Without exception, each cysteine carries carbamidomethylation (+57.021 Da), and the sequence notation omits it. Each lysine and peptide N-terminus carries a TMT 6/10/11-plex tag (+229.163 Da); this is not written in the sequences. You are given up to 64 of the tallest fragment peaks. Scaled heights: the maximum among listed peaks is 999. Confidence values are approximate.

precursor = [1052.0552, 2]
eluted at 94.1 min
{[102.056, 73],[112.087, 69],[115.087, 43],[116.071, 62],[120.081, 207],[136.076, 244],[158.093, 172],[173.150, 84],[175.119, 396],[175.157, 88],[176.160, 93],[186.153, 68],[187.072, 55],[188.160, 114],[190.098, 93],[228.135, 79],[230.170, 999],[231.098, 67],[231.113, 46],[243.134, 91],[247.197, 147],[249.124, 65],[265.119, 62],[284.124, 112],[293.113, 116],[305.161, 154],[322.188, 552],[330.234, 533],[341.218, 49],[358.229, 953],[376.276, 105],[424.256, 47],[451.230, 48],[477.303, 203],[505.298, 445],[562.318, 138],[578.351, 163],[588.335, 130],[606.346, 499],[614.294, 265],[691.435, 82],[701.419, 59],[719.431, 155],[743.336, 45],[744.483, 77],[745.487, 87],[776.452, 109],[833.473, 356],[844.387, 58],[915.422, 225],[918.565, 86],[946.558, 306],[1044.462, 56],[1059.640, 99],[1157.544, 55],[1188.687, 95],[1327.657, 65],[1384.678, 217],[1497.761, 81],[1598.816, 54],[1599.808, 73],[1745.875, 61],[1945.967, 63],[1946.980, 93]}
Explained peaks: 175.119 -> y1, 322.188 -> y2, 451.230 -> y3, 614.294 -> y4, 743.336 -> y5, 844.387 -> y6, 915.422 -> y7, 1044.462 -> y8, 1157.544 -> y9, 1327.657 -> y11, 1384.678 -> y12, 1497.761 -> y13, 1598.816 -> y14, 1745.875 -> y15, 358.229 -> b1, 505.298 -> b2, 606.346 -> b3, 719.431 -> b4, 776.452 -> b5, 833.473 -> b6, 946.558 -> b7, 1059.640 -> b8, 1188.687 -> b9, 158.093 -> y1-17, 305.161 -> y2-17, 588.335 -> b3-18, 701.419 -> b4-18, 330.234 -> a1, 477.303 -> a2, 578.351 -> a3, 691.435 -> a4, 918.565 -> a7, 228.135 -> int. IGG, 231.098 -> int. TE, 231.113 -> int. FT-18, 243.134 -> int. LE, 249.124 -> int. FT, 265.119 -> int. EY-28, 293.113 -> int. EY, 341.218 -> int. IGGL, 102.056 -> immonium E, 112.087 -> immonium R-17, 120.081 -> immonium F, 136.076 -> immonium Y, 230.170 -> whole tag, 1599.808 -> y14 M+1
ID: QFTIGGLLEATEYEFR
Estimated confidence: very strong, 99%
Monoisotopic mass: 2102.0887 Da
Mass error: +3.4 ppm
Intensity explained: 85%
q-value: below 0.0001
Order not shown by the fragments: none

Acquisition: Organism: Mus musculus. Recorded for this sample: material: skeletal muscle. The proteins underwent trypsin digestion. Instrument for these spectra: Q Exactive HF.